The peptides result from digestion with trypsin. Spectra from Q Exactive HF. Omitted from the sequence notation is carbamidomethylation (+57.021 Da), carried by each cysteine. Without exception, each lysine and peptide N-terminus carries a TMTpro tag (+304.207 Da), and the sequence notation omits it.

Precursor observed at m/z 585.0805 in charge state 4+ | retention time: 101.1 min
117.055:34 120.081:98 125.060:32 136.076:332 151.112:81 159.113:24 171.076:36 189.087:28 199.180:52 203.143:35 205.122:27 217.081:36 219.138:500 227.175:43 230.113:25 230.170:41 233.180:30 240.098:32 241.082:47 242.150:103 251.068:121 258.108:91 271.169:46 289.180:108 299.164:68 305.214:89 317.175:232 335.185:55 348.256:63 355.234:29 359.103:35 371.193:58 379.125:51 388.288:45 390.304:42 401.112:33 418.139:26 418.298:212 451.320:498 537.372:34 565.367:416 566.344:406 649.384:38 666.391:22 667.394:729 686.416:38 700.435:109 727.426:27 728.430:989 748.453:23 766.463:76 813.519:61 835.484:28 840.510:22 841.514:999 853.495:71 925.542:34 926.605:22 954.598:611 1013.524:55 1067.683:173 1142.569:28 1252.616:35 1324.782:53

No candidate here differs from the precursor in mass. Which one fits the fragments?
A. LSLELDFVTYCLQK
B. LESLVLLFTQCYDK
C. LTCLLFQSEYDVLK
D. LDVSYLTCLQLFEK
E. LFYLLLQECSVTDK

E, LFYLLLQECSVTDK.

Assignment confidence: very high
Identified fragments: 120.081 immonium F | 136.076 immonium Y | 189.087 int TD-CO | 199.180 int LL-CO | 217.081 int TD | 227.175 int LL | 230.113 int QE-CO | 240.098 int QE-H2O | 242.150 int LQ | 258.108 int QE | 305.214 whole tag | 355.234 int LLQ | 371.193 int LQE | 390.304 a1 | 418.139 int QEC | 418.298 b1 | 451.320 y1 | 537.372 a2 | 565.367 b2 | 566.344 y2 | 649.384 y3-H2O | 667.394 y3 | 700.435 a3 | 728.430 b3 | 748.453 y4-H2O | 766.463 y4 | 813.519 a4 | 835.484 y5-H2O | 841.514 b4 | 853.495 y5 | 926.605 a5 | 954.598 b5 | 1013.524 y6 | 1067.683 b6 | 1142.569 y7 | 1252.616 y8-H2O | 1324.782 b8